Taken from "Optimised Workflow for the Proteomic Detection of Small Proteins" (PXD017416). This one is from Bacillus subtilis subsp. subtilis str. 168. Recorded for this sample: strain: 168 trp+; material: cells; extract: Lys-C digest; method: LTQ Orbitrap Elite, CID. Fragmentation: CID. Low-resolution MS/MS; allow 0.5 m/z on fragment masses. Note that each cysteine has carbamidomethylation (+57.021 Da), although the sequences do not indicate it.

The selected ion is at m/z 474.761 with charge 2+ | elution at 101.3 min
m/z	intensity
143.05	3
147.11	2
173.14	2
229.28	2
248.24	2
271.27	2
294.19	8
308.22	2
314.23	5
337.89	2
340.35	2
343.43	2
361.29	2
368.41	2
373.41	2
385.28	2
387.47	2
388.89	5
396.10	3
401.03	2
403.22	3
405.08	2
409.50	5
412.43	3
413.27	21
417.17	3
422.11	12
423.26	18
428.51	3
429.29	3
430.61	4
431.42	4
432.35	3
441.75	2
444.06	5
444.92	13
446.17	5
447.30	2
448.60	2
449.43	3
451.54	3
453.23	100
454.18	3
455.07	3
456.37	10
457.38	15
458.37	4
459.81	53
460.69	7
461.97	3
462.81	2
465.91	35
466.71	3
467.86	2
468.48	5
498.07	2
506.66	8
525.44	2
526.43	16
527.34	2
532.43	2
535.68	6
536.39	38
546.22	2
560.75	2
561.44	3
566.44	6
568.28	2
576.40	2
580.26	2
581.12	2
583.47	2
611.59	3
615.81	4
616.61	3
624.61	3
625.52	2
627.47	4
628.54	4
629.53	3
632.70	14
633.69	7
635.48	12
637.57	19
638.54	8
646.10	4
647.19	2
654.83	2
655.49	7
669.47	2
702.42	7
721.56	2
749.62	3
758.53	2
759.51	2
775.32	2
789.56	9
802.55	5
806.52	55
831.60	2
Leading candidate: (carb)-VGNVIEFK
Confidence in the match: fairly confident, 90%
Other candidates: n/a
Theoretical neutral mass: 947.5076 Da
Matched intensity: 33%
Cleavages seen: 6 of 7
From protein: Uncharacterized protein YkvS (ykvS, O31684)
Observed mass: 947.507 Da
Order not fixed by the main ion series: G2-N3
Fragment assignments: y2 294.19 | b3 314.23 | b4 413.27 | y3 423.26 | prec-H2O++ 465.91 | b5 526.43 | b5 iso1 527.34 | y4 536.39 | y5 635.48 | b6 655.49 | y7-NH3 789.56 | b7 802.55 | y7 806.52